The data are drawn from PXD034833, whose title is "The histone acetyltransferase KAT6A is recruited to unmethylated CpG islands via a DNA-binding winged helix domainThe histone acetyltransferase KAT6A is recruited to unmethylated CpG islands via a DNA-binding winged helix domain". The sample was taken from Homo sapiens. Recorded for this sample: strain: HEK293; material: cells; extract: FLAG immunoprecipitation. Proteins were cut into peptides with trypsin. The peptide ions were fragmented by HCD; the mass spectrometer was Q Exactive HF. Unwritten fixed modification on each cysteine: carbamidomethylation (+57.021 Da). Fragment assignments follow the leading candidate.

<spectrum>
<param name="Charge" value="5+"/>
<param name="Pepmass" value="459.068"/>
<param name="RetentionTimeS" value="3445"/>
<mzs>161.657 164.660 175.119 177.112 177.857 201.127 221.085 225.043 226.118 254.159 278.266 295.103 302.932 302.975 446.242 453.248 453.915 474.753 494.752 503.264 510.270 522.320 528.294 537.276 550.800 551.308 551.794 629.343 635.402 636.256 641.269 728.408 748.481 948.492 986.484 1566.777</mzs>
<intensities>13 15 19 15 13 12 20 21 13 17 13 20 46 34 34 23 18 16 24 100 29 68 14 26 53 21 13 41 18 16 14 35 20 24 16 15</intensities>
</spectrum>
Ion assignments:
175.119	y1
522.320	y4
635.402	y5
748.481	y6
446.242	b8++
503.264	b9++
551.794	b10++
494.752	b9-NH3++
Proposed peptide: AIRGHLENNPALEKLLPHIR - fairly confident, 90%
Formula: C102H171N33O27; Theoretical neutral mass: 2290.3022 Da; Explained intensity: 33%; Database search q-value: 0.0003; Protein's organism: Homo sapiens; Precursor neutral mass: 2290.304 Da; Order not fixed by the main ion series: A1-N8, A11-K14, P17-I19